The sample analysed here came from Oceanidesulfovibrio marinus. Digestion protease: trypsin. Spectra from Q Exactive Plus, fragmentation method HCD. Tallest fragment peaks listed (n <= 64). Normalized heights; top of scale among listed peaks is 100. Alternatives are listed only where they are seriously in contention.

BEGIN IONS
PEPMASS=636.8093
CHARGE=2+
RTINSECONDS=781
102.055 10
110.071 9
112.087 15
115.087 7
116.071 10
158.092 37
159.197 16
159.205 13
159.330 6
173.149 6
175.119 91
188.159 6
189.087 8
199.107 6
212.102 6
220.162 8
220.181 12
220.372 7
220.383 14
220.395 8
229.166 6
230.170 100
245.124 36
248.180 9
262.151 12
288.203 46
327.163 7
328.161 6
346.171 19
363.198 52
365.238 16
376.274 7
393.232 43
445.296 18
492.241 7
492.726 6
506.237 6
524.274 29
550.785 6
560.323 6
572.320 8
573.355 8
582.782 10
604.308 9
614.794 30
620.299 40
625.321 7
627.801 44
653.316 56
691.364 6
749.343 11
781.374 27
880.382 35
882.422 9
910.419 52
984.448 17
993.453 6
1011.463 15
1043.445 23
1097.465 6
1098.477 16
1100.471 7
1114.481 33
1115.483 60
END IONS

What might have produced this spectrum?
(+229.16)-YMEQETSR [99%]

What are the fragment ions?
102.055: imm E
112.087: imm R-NH3
158.092: y1-NH3
175.119: y1
189.087: int TS
230.170: intact tag
245.124: y2-NH3
262.151: y2
346.171: y3-NH3
363.198: y3
365.238: a1
393.232: b1
492.241: y4
524.274: b2
620.299: y5
625.321: a3
627.801: parent-H2O++
653.316: b3
749.343: y6
781.374: b4
880.382: y7
882.422: a5
910.419: b5
993.453: b6-H2O
1011.463: b6

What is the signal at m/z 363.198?
The m/z 363.198 peak is y3, meaning the last 3 residues (TSR), charge 1+.

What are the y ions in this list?
y1, y2, y3, y4, y5, y6 and y7.

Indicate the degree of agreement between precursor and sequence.
The error is +1.7 ppm, given a calculated m/z of 636.8082.

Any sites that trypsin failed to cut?
None present.